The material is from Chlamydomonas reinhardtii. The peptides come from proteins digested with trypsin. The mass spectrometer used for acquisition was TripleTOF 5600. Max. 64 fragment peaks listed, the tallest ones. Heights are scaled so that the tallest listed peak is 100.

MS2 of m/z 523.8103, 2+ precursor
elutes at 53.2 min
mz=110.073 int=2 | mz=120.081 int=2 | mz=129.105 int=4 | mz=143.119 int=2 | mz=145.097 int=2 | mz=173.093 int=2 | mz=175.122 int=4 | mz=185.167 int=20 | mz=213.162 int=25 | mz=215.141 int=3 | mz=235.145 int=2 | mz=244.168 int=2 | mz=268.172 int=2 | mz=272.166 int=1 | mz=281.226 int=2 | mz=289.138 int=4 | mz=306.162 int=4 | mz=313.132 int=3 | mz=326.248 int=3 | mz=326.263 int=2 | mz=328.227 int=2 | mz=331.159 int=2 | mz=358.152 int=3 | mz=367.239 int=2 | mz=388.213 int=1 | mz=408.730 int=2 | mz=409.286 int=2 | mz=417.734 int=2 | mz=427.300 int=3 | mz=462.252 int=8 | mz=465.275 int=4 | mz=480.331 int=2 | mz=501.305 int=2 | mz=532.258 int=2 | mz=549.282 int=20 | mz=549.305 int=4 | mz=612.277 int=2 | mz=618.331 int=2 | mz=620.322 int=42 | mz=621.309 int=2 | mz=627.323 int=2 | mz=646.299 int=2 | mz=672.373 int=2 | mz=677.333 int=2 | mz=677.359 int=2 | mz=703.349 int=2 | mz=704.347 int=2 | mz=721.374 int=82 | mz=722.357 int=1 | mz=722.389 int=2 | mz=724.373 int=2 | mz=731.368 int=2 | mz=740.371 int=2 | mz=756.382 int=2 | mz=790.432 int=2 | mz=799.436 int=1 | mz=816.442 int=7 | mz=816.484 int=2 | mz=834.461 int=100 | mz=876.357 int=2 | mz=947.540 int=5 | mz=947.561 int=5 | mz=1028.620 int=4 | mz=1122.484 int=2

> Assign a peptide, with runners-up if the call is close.
VLLTASGVMR
Certainty: secure, 99%
Not ruled out: none in contention

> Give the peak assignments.
  834.46 y8
  721.37 y7
  620.32 y6
  213.16 b2
  549.28 y5
  185.17 a2
  462.25 y4
  816.44 y8-18
  947.54 y9
  175.12 y1
  289.14 y2-17
  306.16 y2
  465.28 y9-18^2
  427.30 b4
  326.25 b3
  215.14 internal-LT
  417.73 y8^2
  409.29 b4-18
  408.73 y8-18^2
  532.26 y5-17
  328.23 internal-LLT
  704.35 y7-17
  173.09 internal-TA
  480.33 b5-18
  703.35 y7-18
  145.10 internal-TA-28
  388.21 y3-17

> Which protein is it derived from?
acetate--CoA ligase (CHLRE_01g055408v5, A8JCQ8), residues 228 to 237.

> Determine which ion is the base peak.
m/z 834.461 corresponds to y8, i.e. the last 8 residues (LTASGVMR), charge 1+.

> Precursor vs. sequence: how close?
The theoretical value, m/z 523.8050, yields a relative error of +10.2 ppm.